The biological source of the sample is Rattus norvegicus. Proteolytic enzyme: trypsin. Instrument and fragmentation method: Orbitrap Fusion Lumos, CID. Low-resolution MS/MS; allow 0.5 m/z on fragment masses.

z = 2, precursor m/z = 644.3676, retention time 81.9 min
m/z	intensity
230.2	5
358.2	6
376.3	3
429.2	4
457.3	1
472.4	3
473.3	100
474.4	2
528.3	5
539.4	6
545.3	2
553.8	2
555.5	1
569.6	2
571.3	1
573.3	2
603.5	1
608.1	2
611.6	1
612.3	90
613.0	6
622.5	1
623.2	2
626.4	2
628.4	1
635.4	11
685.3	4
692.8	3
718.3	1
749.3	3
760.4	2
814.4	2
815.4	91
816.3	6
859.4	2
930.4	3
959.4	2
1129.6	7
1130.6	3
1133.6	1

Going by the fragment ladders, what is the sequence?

A precursor at m/z 644.3676 with charge 2+ means a neutral mass of 1286.721 Da.

Take water plus a proton (19.018) as the start and read the y series from the C-terminus:
y1 376.3: +357.3 = K(+229.16)
y2 473.3: +97.0 = P
y 760.4: +287.1 = possibly M + R, or T + W
y 859.4: +99.0 = V
y 930.4: +71.0 = A
Interval from the last y ion to the full peptide (MH+): 357.3 = Q with the terminal +229.16

Starting from a proton (1.007), the b series reads from the N-terminus:
b2 429.2: +428.2 = possibly A + Q, after taking off the terminal +229.16
b3 528.3: +99.1 = V
b 815.4: +287.1 = possibly M + R, or T + W
Going from the last b ion to the whole peptide (MH+ minus water): 454.3 = possibly K(+229.16) + P

Result: (+229.16)-QAV[gap 287.1]PK(+229.16), incomplete where a mass is shown.

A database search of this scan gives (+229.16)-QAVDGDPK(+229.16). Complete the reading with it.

287.1: DGD, 287.075 by calculation
The peptide's calculated mass is 1286.724 Da.

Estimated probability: 95%
Annotation:
376.3: y1
429.2: b2
473.3: y2
474.4: y2 isotope
528.3: b3
635.4: parent-H2O++
760.4: y5
815.4: b6
816.3: b6 isotope
859.4: y6
930.4: y7